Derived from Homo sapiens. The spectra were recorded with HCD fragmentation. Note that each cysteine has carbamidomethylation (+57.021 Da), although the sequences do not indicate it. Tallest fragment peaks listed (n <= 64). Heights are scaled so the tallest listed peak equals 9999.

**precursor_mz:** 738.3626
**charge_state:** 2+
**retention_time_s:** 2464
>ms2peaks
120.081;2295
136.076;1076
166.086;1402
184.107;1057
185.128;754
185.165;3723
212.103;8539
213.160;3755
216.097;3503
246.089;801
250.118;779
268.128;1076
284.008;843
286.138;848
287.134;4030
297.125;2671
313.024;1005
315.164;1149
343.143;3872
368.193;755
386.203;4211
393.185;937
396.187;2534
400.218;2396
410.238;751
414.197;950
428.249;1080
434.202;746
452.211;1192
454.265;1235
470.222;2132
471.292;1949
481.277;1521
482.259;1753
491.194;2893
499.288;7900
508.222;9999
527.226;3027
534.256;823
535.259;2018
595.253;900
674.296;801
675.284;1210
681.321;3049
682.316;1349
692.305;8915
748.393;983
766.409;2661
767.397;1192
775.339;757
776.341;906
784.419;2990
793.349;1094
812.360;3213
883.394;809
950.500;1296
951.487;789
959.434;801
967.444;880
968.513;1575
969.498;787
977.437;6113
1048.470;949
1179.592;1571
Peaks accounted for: {"120.081": "imm F", "166.086": "y_1", "184.107": "PN-CO internal", "185.165": "a_2", "212.103": "PN internal", "213.160": "b_2", "216.097": "SQ internal", "246.089": "NM internal", "268.128": "PST-H2O internal", "286.138": "PST internal", "287.134": "SQA internal", "297.125": "y_2", "315.164": "VSQ internal", "343.143": "PNM internal", "386.203": "VSQA internal", "396.187": "PSPN internal", "410.238": "b_4-H2O", "428.249": "b_4", "470.222": "PSTPS internal", "471.292": "a_5", "481.277": "b_5-H2O", "482.259": "b_5-NH3", "491.194": "y_4-NH3", "499.288": "b_5", "508.222": "y_4", "527.226": "PSPNM internal", "595.253": "y_5", "674.296": "y_6-H2O", "675.284": "y_6-NH3", "692.305": "y_6", "766.409": "b_8-H2O", "767.397": "b_8-NH3", "775.339": "y_7-H2O", "784.419": "b_8", "793.349": "y_7", "950.500": "b_10-H2O", "951.487": "b_10-NH3", "959.434": "y_9-H2O", "968.513": "b_10", "977.437": "y_9", "1048.470": "y_10", "1179.592": "b_12"}
Likeliest peptide: IVSQAPSTPSPNMF
Chance of being right: 0.99
Theoretical neutral mass: 1474.7126 Da
Source protein: Cadherin-2 (CDH2, P19022)
Location: 308-321
Taxon: Homo sapiens
Stretches of unproven order: I1-V2, S3-Q4, P6-S7, P11-N12